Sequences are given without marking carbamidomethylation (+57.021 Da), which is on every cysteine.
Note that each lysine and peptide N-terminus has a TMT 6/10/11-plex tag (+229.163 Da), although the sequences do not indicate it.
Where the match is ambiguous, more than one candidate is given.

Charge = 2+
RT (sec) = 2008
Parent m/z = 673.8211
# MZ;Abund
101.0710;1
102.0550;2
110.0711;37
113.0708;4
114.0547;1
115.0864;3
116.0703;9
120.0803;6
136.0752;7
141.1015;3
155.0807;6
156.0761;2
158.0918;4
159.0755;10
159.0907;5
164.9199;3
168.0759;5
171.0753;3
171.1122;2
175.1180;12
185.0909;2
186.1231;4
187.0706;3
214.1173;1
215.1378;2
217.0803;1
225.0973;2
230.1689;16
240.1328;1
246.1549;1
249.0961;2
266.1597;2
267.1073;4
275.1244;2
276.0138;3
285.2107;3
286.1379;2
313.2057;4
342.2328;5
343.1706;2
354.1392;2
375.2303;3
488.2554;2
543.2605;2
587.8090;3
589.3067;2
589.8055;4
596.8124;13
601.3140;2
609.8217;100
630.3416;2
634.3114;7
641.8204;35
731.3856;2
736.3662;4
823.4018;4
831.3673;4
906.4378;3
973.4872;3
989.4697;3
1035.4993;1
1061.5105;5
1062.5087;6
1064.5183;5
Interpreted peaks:
y1: 175.12
y2: 246.15
y4: 488.26
y5: 589.31
y6: 736.37
y7: 823.40
y1-NH3: 158.09
y3-NH3: 343.17
y8-CH4SO: 906.44
prec-CH4SO++: 641.82
imm. Q: 101.07
imm. F: 120.08
whole tag: 230.17
Peptide call: M[+15.9949]M[+15.9949]SFTQNAR (0.90)
Formula: C52[13C]4H92N15[15N]O18S2 | Theoretical neutral mass: 1345.6321 Da | Matched intensity: 23% | Backbone bonds with an ion: 6 of 8 | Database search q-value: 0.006 | Source protein: Protein diaphanous homolog 2 (Diaph2, O70566) | Position in protein: 944-952 | Precursor neutral mass: 1345.628 Da | Order not shown by the fragments: M1-M2, Q6-N7

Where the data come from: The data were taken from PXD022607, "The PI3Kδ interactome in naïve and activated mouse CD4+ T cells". Taxon: Mus musculus. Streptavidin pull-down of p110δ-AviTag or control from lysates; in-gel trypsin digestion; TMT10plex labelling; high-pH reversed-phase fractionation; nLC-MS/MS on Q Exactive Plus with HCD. Experimental condition: material: CD4+ T cell blasts; extract: streptavidin affinity purification; mixed: p110δ-AviTag vs control pull-down, unstimulated vs TCR-stimulated. The enzyme used for digestion was trypsin. Instrument: Q Exactive Plus (fragmentation by HCD).